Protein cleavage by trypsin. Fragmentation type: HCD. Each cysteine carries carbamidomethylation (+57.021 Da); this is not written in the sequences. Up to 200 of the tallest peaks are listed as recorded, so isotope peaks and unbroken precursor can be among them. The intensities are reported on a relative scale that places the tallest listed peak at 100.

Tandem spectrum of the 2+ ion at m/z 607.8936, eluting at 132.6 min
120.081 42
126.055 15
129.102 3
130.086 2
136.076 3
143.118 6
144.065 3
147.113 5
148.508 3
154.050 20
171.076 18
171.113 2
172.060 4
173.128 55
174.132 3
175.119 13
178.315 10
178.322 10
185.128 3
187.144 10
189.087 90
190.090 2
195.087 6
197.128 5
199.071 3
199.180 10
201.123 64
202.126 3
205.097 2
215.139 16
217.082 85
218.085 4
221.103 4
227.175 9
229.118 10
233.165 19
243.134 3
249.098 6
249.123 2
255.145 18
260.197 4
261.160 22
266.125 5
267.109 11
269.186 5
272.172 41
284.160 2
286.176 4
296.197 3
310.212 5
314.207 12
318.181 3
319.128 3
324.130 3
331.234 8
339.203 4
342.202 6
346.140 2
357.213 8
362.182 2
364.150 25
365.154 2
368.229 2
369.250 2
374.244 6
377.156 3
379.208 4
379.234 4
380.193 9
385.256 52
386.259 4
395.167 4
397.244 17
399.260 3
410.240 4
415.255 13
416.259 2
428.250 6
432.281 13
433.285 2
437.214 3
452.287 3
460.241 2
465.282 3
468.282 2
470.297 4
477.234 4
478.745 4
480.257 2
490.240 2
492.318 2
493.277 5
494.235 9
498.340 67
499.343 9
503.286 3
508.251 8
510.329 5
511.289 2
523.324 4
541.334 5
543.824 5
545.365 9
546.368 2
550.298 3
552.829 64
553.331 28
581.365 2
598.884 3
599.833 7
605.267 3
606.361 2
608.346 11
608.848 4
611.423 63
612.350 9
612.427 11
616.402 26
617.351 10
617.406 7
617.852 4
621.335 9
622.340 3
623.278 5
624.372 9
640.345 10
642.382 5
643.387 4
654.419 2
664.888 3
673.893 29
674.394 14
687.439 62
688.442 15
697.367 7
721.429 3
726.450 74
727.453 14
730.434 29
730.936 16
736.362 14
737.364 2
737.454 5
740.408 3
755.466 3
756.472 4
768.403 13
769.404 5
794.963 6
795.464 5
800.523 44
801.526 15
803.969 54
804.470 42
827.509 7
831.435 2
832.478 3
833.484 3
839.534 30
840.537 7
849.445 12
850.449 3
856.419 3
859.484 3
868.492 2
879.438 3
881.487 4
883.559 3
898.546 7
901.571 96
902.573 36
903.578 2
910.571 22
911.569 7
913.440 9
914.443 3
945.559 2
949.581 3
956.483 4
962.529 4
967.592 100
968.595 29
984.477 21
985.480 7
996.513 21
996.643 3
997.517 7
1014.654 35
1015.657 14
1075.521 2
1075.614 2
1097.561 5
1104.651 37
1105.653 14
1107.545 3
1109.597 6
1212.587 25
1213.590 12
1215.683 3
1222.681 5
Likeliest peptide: SLITLAALTALK
Match probability: 0.90
Modified residues: none
Elemental formula: C56H103N13O16
Monoisotopic mass: 1213.7646 Da
Precursor mass error: +6.6 ppm
Explained intensity: 24%
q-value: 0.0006
Observed mass: 1213.773 Da
Order not shown by the fragments: S1-L2
Interpreted peaks: 901.571 = y9 | 201.123 = b2 | 687.439 = y7 | 173.128 = a2 | 800.523 = y8 | 902.573 = y9+i | 1014.654 = y10 | 616.402 = y6 | 397.244 = b4-H2O | 801.526 = y8+i | 688.442 = y7+i | 1015.657 = y10+i | 432.281 = y4 | 415.255 = b4 | 314.207 = b3 | 545.365 = y5 | 357.213 = internal TLAA | 331.234 = y3 | 617.406 = y6+i | 147.113 = y1 | 510.329 = b5-H2O | 260.197 = y2 | 286.176 = internal TLA | 996.643 = y10-H2O | 202.126 = b2+i | 174.132 = a2+i | 883.559 = y9-H2O | 129.102 = y1-H2O | 598.884 = p-H2O^2 | 399.260 = internal ITLA | 296.197 = b3-H2O | 433.285 = y4+i | 369.250 = internal LAAL | 581.365 = b6-H2O | 416.259 = b4+i | 903.578 = y9+2i | 130.086 = y1-NH3 | 546.368 = y5+i
Likely interfering peptide: SEFLLEHGAIDLIIPR, 3+, precursor 608.34. Ions: 175.119 = y1 | 217.082 = b2 | 272.172 = y2 | 364.150 = b3 | 385.256 = y3 | 477.234 = b4 | 498.340 = y4 | 611.423 = y5 | 726.450 = y6 | 839.534 = y7 | 856.419 = b7 | 910.571 = y8 | 913.440 = b8 | 967.592 = y9 | 984.477 = b9 | 1097.561 = b10 | 1104.651 = y10 | 1212.587 = b11